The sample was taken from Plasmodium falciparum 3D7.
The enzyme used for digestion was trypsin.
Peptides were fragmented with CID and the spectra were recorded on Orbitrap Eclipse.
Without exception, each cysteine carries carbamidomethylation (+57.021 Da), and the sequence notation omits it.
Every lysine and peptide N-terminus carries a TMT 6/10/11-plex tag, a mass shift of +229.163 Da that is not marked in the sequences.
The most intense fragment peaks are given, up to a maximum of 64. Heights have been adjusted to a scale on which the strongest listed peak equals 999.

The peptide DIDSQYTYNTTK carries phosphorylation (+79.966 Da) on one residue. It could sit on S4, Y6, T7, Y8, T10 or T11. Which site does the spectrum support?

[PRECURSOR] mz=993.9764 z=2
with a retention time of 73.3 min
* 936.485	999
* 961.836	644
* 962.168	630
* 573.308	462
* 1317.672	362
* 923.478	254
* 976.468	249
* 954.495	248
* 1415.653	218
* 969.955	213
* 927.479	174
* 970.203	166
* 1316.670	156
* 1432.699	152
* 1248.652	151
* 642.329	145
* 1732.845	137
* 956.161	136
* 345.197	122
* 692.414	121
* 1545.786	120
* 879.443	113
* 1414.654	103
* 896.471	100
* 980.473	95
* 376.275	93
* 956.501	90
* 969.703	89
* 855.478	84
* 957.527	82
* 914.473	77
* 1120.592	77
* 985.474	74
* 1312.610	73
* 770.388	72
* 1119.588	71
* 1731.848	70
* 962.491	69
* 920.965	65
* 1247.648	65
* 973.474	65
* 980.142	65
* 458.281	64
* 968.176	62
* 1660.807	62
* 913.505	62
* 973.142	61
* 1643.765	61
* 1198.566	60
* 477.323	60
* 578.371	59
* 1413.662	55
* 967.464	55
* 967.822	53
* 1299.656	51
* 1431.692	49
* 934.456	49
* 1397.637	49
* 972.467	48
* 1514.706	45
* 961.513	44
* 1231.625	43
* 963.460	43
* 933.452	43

Site = S4; peptide = DIDS(ph)QYTYNTTK. The ion evidence from y7 at 1119.588 and y8 at 1247.648 matches a modified S4 and not a modification on Y6. For y7 at 1119.588 and y8 at 1247.648, S4 gives a match and placement on T7 gives none. Evidence: y5 at 855.478, y7 at 1119.588 and y8 at 1247.648. Fits S4. Does not fit Y8.

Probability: 0.99
Fragment assignments:
b1 345.20
y1 376.28
b2 458.28
y2 477.32
b3 573.31
y3 578.37
b4-H3PO4 642.33
y4 692.41
b5-H3PO4 770.39
y5 855.48
b6-H3PO4 933.45
b6-H3PO4 13C 934.46
y7 1119.59
y7 13C 1120.59
y8 1247.65
y9-H3PO4 1316.67
y9 1414.65
y10-H3PO4 1431.69